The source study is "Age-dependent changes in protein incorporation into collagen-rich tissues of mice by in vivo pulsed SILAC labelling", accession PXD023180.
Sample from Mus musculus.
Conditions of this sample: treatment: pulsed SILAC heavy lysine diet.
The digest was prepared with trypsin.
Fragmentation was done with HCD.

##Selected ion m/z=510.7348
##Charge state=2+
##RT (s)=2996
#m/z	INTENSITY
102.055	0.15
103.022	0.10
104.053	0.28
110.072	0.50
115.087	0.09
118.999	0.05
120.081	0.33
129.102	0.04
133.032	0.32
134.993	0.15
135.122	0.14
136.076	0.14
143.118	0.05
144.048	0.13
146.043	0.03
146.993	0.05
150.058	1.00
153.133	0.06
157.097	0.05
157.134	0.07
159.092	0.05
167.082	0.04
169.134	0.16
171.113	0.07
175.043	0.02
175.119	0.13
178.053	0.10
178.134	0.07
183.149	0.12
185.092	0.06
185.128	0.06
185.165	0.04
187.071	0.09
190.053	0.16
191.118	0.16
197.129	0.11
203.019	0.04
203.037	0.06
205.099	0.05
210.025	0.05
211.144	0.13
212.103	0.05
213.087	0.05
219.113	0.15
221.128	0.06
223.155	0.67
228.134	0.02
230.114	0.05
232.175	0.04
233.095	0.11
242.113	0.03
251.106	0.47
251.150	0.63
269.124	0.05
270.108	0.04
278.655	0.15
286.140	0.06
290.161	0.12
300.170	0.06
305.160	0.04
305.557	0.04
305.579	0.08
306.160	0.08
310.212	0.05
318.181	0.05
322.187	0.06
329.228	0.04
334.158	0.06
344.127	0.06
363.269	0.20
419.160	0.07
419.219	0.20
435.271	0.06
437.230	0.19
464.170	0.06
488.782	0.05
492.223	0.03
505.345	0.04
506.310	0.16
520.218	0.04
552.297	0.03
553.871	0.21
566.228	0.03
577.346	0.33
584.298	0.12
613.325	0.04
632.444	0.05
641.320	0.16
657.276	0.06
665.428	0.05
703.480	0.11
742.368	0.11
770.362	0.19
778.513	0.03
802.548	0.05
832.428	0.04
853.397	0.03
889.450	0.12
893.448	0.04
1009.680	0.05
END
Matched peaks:
* 150.06 = y(1)
* 223.16 = a(2)
* 251.15 = b(2)
* 110.07 = imm. H
* 251.11 = y(2)
* 120.08 = imm. F
* 104.05 = imm. M
* 419.22 = b(3)-H2O
* 770.36 = b(6)
* 437.23 = b(3)
* 641.32 = b(5)
* 102.06 = imm. E
* 584.30 = b(4)
* 233.10 = y(2)-H2O
* 742.37 = a(6)
* 187.07 = internal GE
* 306.16 = internal WF-CO
* 419.16 = y(4)-H2O
* 300.17 = internal IW
* 334.16 = internal WF
* 159.09 = imm. W
* 205.10 = internal FG
* 520.22 = internal WFGE
* 613.33 = a(5)
* 853.40 = b(7)-H2O
* 566.23 = y(5)-H2O
Rank 1: HIWFGETM
Conf.: 0.99
Modified residues: none
Formula: C48H65N11O12S
Calculated monoisotopic mass: 1019.4535 Da
Error: +1.5 ppm
Matched intensity: 48%
Protein's organism: Mus musculus
Observed mass: 1019.455 Da
Cleavage: one end was not made by the enzyme
Order not shown by the fragments: H1-I2